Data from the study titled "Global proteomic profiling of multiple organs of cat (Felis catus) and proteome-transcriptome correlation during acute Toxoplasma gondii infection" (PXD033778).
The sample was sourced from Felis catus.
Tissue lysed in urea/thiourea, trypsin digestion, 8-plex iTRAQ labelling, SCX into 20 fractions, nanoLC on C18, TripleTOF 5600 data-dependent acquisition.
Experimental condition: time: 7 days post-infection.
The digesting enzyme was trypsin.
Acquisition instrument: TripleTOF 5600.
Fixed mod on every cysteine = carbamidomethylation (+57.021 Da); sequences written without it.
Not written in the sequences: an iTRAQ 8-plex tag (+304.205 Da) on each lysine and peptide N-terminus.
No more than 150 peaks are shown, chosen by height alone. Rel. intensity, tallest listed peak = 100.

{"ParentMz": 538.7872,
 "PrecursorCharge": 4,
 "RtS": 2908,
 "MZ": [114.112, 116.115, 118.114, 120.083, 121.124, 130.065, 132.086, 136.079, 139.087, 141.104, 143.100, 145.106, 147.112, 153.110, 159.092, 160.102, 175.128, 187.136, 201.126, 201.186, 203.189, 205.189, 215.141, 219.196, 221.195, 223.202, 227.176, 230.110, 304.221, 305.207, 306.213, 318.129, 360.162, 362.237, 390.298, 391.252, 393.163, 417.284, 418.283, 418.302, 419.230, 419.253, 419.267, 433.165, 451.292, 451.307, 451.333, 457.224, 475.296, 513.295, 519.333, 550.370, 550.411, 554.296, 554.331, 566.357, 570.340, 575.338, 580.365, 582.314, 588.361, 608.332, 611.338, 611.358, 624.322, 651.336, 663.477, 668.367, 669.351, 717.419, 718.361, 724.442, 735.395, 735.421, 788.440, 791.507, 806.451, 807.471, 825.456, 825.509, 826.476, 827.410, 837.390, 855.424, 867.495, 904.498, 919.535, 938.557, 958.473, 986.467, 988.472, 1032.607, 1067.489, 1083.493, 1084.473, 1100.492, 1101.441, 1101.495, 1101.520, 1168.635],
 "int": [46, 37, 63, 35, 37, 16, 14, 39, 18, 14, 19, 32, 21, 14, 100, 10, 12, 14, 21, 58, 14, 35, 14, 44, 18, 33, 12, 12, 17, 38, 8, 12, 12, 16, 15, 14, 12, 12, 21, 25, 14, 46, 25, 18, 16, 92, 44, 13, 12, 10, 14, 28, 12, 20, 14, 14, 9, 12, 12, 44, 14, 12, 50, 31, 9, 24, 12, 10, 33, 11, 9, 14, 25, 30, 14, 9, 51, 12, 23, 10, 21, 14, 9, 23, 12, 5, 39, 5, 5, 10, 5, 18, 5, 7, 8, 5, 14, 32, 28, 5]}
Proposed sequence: NYSWMDIITICK
Confidence in the match: 99%
Next best: none
Mods: only the fixed ones; Monoisotopic mass: 2151.1318 Da; Precursor error: -5.6 ppm; Explained intensity: 27%; Bonds covered: 9 of 11; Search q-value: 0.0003; Protein: Acireductone dioxygenase (ADI1, A0ABI7VQ95); Taxon: Felis catus
Fragment matches:
m/z 114.11: tag reporter
m/z 116.12: tag reporter
m/z 118.11: tag reporter
m/z 159.09: W immonium
m/z 391.25: a1
m/z 419.25: b1
m/z 554.33: a2
m/z 575.34: y7-17(2+)
m/z 582.31: b2
m/z 611.36: y2
m/z 651.34: b3-18
m/z 669.35: b3
m/z 724.44: y3
m/z 807.47: y4-18
m/z 855.42: b4
m/z 938.56: y5
m/z 958.47: a5
m/z 986.47: b5
m/z 1083.49: b6-18
m/z 1084.47: b6-17
m/z 1101.50: b6